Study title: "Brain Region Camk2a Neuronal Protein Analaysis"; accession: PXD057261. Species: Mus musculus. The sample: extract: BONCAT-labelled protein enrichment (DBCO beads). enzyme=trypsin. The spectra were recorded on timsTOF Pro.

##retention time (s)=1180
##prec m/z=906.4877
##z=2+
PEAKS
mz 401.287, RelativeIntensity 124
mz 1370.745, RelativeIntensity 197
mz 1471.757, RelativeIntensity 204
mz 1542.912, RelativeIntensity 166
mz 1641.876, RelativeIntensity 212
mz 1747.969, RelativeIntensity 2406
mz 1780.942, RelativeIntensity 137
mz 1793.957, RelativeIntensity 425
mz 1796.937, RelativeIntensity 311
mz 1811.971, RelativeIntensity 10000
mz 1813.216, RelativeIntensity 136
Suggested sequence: VAVATLSHEQM(ox)IDLLR - 0.60; else something unlisted - 0.40
Ion assignments: precursor at 1811.971 | y14 at 1641.876 | y12 at 1471.757 | y3 at 401.287